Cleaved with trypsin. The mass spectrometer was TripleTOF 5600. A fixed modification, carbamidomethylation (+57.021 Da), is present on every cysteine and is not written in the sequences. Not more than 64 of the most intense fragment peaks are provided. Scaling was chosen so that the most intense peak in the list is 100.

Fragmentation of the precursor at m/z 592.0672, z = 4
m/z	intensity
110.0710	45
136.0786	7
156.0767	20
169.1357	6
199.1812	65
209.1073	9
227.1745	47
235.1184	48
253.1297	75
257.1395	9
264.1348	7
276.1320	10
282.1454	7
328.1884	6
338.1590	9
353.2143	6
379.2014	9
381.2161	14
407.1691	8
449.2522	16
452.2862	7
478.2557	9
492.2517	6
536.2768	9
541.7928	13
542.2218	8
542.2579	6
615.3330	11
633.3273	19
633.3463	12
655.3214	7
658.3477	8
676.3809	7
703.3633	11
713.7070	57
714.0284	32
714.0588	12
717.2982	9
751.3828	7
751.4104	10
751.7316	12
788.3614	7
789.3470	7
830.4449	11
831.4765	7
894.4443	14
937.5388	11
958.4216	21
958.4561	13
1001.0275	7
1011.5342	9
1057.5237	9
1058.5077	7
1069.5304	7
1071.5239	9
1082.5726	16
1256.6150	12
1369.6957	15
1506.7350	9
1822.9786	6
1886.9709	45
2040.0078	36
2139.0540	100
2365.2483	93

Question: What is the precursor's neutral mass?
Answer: The expression (m/z − 1.00728) × 4 evaluates to 2364.240 Da.

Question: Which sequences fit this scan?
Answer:
- LLVDM[Oxidation]AHFAGLVAAGLHPSPVPH [secure, 98%]

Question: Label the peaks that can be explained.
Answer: 110.0710 H immonium, 156.0767 y1, 199.1812 a2, 209.1073 internal-AH, 227.1745 b2, 235.1184 y2-H2O, 253.1297 y2, 264.1348 internal-PSP-H2O, 276.1320 internal-FAG, 282.1454 internal-PSP, 328.1884 internal-LVD, 381.2161 internal-PSPV, 449.2522 y4, 536.2768 y5, 541.7928 y11²⁺, 615.3330 y6-H2O, 633.3273 y6, 633.3463 b12-H2O²⁺, 676.3809 y14²⁺, 713.7070 y21³⁺, 751.3828 y22³⁺, 1011.5342 y10, 1071.5239 b10, 1082.5726 y11, 2040.0078 y20, 2139.0540 y21, 2365.2483 precursor